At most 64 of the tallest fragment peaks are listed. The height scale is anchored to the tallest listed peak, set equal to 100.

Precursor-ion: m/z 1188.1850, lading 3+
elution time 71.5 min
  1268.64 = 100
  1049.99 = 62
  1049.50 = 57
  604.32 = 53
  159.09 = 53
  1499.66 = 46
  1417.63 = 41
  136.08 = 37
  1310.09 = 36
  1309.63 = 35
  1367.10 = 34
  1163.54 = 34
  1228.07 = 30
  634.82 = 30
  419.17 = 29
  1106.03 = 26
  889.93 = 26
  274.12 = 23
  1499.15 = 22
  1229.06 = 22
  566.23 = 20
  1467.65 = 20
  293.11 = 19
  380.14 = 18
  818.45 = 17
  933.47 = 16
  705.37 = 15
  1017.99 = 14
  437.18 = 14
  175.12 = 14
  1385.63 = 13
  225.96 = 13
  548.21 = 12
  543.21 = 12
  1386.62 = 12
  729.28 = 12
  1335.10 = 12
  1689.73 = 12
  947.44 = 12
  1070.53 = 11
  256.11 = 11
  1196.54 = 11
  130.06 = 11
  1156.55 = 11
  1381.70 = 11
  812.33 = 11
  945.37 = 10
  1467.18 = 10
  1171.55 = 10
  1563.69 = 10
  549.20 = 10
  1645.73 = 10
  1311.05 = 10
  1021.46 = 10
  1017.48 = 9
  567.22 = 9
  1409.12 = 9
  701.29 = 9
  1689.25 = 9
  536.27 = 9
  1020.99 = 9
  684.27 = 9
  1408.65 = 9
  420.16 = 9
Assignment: WSYEYTDYEDLGFDSYM(+15.99)IPTHDLTPGQFR (99%)
Modified residues: oxidation on M17; Mass error: -0.4 ppm; Backbone bonds with an ion: 21 of 28; Organism: Scophthalmus maximus; Cleavage: one end was not made by the enzyme; Stretches of unproven order: W1-S2, S15-M17, P19-T20, P25-F28
Explained peaks: 136.08 (Imm-Y), 159.09 (Imm-W), 175.12 (y1), 256.11 (b2-H2O), 274.12 (b2), 293.11 (YE internal), 380.14 (SYE internal), 419.17 (b3-H2O), 437.18 (b3), 543.21 (SYEY internal), 548.21 (b4-H2O), 566.23 (b4), 604.32 (y5), 634.82 (y11²⁺), 701.29 (a5), 705.37 (y6), 729.28 (b5), 812.33 (b6-H2O), 818.45 (y7), 889.93 (y15²⁺), 933.47 (y8), 945.37 (b7), 947.44 (y16²⁺), 1017.48 (y18-CH4SO²⁺), 1017.99 (y18-CH4SO²⁺ 13C), 1020.99 (y17²⁺), 1049.50 (y18²⁺), 1070.53 (y9), 1106.03 (y19²⁺), 1163.54 (y20²⁺), 1228.07 (y21²⁺), 1268.64 (y11), 1335.10 (y23-CH4SO²⁺), 1367.10 (y23²⁺), 1381.70 (y12), 1385.63 (y24-CH4SO²⁺), 1408.65 (y24-H2O²⁺), 1409.12 (y24-NH3²⁺), 1417.63 (y24²⁺), 1499.15 (y25²⁺), 1499.66 (y25²⁺ 13C), 1563.69 (y26²⁺)

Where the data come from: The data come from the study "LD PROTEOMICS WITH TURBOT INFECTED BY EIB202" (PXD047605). Sampled organism(s): Scophthalmus maximus. Sample conditions: material: liver lipid droplets; time: 48 hours post-injection; treatment: PBS injection (control). The sample was digested using trypsin. MS/MS on Q Exactive HF, fragmentation by HCD.